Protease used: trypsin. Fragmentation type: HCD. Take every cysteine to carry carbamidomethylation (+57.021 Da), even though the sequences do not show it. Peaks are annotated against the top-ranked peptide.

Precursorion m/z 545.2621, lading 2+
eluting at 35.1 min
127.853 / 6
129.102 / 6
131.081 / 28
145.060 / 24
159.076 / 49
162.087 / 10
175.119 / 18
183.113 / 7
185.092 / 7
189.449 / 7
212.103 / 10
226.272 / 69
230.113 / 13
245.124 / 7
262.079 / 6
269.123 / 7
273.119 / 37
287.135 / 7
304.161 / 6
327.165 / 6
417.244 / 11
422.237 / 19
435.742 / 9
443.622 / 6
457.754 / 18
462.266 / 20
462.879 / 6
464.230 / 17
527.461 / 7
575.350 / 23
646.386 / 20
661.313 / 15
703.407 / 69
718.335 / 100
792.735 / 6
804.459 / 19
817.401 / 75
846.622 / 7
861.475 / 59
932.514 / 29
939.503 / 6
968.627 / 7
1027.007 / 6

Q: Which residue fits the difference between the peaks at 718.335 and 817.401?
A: Observed 99.066, residue mass 99.068, matched to valine (V).

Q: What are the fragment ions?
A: y1 +R (175.119), y2 +E (304.161), y3 +L (417.244), y5 +DE (661.313), y6 +G (718.335), y7 +V (817.401), b2 +SG (145.060), b3 +Q (273.119), y2-NH3 (287.135), y8-H2O++ (464.230), a3 (245.124)

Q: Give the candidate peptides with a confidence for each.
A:
  SGQVGDELER	99%

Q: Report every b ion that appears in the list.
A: b2 and b3.

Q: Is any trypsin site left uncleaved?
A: Missed sites: 0.